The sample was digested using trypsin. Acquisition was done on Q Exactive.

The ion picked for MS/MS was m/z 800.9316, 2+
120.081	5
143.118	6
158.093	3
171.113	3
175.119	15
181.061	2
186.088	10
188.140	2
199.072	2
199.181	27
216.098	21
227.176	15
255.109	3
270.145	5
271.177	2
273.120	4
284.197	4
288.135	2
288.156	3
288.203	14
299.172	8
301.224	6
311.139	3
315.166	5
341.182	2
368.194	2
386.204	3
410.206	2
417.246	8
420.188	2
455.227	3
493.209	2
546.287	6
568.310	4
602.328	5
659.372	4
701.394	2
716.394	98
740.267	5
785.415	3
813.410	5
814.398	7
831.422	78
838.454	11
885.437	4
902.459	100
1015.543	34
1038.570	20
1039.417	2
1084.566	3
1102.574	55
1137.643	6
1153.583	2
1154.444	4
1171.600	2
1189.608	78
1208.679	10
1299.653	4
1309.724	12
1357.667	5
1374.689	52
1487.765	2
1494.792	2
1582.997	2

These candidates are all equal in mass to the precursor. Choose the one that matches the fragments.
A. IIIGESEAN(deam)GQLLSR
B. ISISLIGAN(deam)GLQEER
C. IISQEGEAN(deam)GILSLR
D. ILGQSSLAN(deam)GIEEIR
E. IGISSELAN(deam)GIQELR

D. Compare the matched b and y ions: 4 for A, 2 for B, 5 for C, 15 for D and 6 for E.

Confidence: near certain
Fragment ions: 902.459 (y8), 716.394 (y6), 831.422 (y7), 1189.608 (y11), 1102.574 (y10), 1374.689 (y13), 1015.543 (y9), 199.181 (a2), 216.098 (int QS), 175.119 (y1), 227.176 (b2), 288.203 (y2), 186.088 (int GQ), 417.246 (y3), 299.172 (int LGQ), 814.398 (y7-NH3), 546.287 (y4), 143.118 (int LG-CO), 1357.667 (y13-NH3), 270.145 (int SSL-H2O), 813.410 (y7-H2O), 273.120 (int GQS), 659.372 (y5), 1299.653 (y12-H2O), 568.310 (b6-H2O), 284.197 (b3), 885.437 (y8-NH3), 386.204 (int LGQS), 158.093 (y1-NH3), 255.109 (int GQS-H2O), 288.156 (int SSL), 171.113 (int LG), 1084.566 (y10-H2O), 1171.600 (y11-H2O), 1487.765 (y14), 271.177 (y2-NH3)